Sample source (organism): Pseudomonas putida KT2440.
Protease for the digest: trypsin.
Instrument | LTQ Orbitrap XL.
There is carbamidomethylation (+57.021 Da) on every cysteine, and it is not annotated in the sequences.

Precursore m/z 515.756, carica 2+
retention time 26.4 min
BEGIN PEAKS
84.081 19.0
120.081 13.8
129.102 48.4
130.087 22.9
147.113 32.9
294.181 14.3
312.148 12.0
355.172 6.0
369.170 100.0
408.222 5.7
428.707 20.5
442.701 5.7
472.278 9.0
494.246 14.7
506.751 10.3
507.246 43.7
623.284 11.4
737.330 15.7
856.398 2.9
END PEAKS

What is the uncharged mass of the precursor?
Computed: 1029.497 Da. Method: (m/z − 1.00728) × 2.

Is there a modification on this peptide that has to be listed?
No.

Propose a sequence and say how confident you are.
1. RAEHENFK | secure

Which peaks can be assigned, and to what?
147.11 is y1, 294.18 is y2, 408.22 is y3, 494.25 is b4, 623.28 is b5, 312.15 is b5++, 737.33 is b6, 369.17 is b6++, 442.70 is b7++, 129.10 is y1-H2O, 130.09 is y1-NH3, 856.40 is y7-H2O, 428.71 is y7-H2O++, 506.75 is prec-H2O++, 507.25 is prec-NH3++, 84.08 is K-NH3 immonium, 120.08 is F immonium

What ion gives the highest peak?
Peak m/z 369.170 -> b6++: the first 6 residues (RAEHEN), charge 2+.